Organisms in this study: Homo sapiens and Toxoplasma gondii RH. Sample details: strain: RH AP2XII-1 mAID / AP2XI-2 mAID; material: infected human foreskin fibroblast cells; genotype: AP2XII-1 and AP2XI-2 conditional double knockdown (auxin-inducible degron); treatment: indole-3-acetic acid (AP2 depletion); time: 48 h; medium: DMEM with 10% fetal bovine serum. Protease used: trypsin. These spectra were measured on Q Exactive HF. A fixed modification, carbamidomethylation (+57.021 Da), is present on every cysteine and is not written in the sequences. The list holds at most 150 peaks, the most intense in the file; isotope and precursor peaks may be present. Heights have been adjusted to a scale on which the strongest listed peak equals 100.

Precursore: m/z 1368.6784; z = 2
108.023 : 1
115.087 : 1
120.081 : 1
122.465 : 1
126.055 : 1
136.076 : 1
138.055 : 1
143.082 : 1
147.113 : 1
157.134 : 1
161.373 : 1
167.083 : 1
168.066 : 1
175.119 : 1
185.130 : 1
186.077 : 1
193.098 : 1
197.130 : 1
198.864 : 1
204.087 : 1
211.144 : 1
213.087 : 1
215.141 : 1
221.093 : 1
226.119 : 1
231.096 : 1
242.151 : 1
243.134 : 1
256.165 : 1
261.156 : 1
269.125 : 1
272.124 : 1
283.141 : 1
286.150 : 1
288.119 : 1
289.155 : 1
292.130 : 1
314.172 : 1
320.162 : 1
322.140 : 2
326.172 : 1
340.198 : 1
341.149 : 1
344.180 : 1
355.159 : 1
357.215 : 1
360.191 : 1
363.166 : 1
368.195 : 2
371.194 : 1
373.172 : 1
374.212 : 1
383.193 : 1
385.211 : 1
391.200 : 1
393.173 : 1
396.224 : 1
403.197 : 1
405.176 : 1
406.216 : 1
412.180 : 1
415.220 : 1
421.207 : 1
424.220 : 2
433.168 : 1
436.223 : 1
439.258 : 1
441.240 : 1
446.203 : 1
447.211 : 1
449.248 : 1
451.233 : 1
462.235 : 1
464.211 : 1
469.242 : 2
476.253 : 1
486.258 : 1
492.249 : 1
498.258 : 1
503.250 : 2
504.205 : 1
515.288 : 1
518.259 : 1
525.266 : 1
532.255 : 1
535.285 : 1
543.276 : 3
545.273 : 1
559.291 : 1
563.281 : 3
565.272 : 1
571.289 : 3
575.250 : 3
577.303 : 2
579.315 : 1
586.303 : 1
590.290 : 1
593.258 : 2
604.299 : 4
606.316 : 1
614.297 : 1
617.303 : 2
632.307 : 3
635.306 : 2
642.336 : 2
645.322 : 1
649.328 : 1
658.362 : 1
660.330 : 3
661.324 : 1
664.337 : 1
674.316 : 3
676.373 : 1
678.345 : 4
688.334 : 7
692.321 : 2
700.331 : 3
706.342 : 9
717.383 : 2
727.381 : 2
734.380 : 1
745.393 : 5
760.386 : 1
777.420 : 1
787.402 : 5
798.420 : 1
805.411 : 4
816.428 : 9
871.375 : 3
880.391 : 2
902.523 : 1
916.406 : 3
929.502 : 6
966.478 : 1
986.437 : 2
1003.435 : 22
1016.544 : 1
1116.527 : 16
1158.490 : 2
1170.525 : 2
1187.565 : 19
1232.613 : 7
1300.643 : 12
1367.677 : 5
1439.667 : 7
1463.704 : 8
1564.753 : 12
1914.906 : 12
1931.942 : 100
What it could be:
1. AALETGYVPGGGVTYLALSTDEFYNK, 0.99
PTMs: none | Calculated monoisotopic mass: 2735.3330 Da | Mass error: +3.4 ppm | Intensity explained: 68% | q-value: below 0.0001 | Protein: Putative chaperonin cpn60 (BN1205_090700, B6KFE8) | Protein's organism: Toxoplasma gondii | Precursor neutral mass: 2735.342 Da
What each peak is:
ion	m/z
a2	115.087
imm F	120.081
imm Y	136.076
b2	143.082
y1	147.113
AL-CO internal	157.134
AL internal	185.130
GY-CO internal	193.098
VP internal	197.130
ET-H2O internal	213.087
LE-CO internal	215.141
GY internal	221.093
ET internal	231.096
LE internal	243.134
b3	256.165
y2	261.156
PGGG internal	269.125
ETG internal	288.119
ALE internal	314.172
GYV internal	320.162
TGY internal	322.140
LET-H2O internal	326.172
LET internal	344.180
a4	357.215
YVP internal	360.191
PGGGV internal	368.195
b4	385.211
ALET internal	415.220
TGYV internal	421.207
y3	424.220
PGGGVT internal	469.242
b5	486.258
b6-H2O	525.266
b6	543.276
y4	571.289
a7	678.345
b7-H2O	688.334
y5	700.331
b7	706.342
a8	777.420
b8-H2O	787.402
b8	805.411
y7	916.406
y18++	966.478
y8	1003.435
y9	1116.527
y10-NH3	1170.525
y10	1187.565
y11	1300.643
y12	1463.704
y13	1564.753
y18-NH3	1914.906
y18	1931.942